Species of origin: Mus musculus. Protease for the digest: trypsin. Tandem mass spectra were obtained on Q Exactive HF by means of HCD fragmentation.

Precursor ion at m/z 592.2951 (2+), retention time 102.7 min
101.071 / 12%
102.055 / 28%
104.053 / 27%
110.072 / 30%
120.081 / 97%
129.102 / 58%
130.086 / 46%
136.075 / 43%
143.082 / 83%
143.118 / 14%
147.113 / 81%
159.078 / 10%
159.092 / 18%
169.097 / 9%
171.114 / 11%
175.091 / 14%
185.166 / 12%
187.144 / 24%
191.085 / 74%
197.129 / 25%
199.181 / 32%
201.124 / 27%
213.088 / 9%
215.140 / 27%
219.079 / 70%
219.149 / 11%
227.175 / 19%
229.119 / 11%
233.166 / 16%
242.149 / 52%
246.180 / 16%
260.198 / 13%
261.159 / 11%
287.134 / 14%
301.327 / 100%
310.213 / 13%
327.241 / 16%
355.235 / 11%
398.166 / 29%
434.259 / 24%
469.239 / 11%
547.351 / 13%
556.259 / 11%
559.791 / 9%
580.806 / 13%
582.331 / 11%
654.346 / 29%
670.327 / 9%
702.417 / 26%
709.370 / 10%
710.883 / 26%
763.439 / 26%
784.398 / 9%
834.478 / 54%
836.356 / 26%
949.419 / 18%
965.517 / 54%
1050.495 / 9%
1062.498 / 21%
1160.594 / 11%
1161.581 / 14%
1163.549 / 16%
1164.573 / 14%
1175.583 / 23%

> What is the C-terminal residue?
Lysine, written K.

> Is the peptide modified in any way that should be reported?
The answer is no.

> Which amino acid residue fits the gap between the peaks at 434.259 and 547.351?
The spacing comes out at 113.092. That corresponds to leucine or isoleucine (L/I), residue mass 113.084.

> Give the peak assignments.
147.11 y1, 191.09 a2, 219.08 b2, 129.10 y1-H2O, 834.48 y8, 965.52 y9, 130.09 y1-NH3, 104.05 immonium M, 763.44 y7, 434.26 y4, 260.20 y2, 547.35 y5

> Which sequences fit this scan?
SMMACLLSSLK
Confidence: 0.99

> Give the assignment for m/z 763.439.
Peak at m/z 763.439, assigned y7: the last 7 residues (CLLSSLK), charge 1+.

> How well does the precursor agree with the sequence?
The calculated m/z is 592.2978, so the error is -4.6 ppm.

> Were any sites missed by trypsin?
Zero.

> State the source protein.
Protein O-GlcNAcase (Oga, Q9EQQ9), residues 859 to 869.